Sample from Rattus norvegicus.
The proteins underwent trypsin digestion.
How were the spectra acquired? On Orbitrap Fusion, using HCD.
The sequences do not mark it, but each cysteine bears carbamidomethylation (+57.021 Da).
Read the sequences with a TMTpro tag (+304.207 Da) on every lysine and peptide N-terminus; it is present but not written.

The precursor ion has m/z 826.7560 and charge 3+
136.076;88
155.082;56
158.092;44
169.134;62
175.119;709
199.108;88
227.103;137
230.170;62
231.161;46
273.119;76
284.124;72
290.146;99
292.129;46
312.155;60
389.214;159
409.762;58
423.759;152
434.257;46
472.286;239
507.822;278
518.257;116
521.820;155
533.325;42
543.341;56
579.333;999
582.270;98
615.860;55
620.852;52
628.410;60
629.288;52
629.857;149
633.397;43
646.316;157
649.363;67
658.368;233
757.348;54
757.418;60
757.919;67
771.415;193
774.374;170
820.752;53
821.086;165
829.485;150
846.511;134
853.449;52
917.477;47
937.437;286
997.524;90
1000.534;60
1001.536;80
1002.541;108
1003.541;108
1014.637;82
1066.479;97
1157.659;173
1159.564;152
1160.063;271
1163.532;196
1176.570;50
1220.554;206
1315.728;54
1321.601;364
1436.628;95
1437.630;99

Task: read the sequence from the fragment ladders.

Precursor record: m/z 826.7560 | charge 3+ | neutral mass 2477.246 Da.

We read the y series from the C-terminus, starting from water plus a proton (19.018):
y1 175.119: +156.101 = R
y2 290.146: +115.027 = D
y3 389.214: +99.068 = V
y4 518.257: +129.043 = E
y5 646.316: +128.059 = Q
y6 774.374: +128.058 = Q
y7 937.437: +163.063 = Y
y8 1066.479: +129.042 = E
y9 1163.532: +97.053 = P
y10 1220.554: +57.022 = G
y11 1321.601: +101.047 = T
y12 1436.628: +115.027 = D
Mass difference, last y ion to MH+: 1041.63 = an unassigned stretch

b fragments, read from the N-terminus, starting with one proton (1.007):
b? 846.511: +845.504 = an unassigned stretch
b? 1157.659: +311.148 = an unassigned stretch
b? 1315.728: +158.069 = possibly A + S, or G + T

Across the two ladders, b 846.511 to the complement of y 1436.628: 196.12 = possibly P + V

These steps get as far as <845.504><196.12>DTGPEYQQEVDR, leaving the gaps open.

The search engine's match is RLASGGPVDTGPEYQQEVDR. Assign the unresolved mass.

Gap 845.504 -> [+304.2071]-RLASGG (845.504)
Gap 196.12 -> PV (196.121)
The whole peptide comes to 2477.247 Da, against 2477.246 measured.

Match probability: 99%
Annotation:
175.119 → y1
290.146 → y2
389.214 → y3
518.257 → y4
646.316 → y5
774.374 → y6
937.437 → y7
1066.479 → y8
1163.532 → y9
582.270 → y9²⁺
1220.554 → y10
1321.601 → y11
1436.628 → y12
231.161 → b1²⁺
846.511 → b6
423.759 → b6²⁺
472.286 → b7²⁺
521.820 → b8²⁺
1157.659 → b9
579.333 → b9²⁺
629.857 → b10²⁺
1315.728 → b11
658.368 → b11²⁺
771.415 → b13²⁺
158.092 → y1-NH3
273.119 → y2-NH3
629.288 → y5-NH3
757.348 → y6-NH3
628.410 → b3-NH3
829.485 → b6-NH3
620.852 → b10-H2O²⁺
649.363 → b11-H2O²⁺
820.752 → prec-H2O³⁺
821.086 → prec-NH3³⁺
155.082 → int GP
199.108 → int PE-CO
227.103 → int PE
284.124 → int GPE
292.129 → int YQ
312.155 → int PVD
136.076 → imm Y
1437.630 → y12+i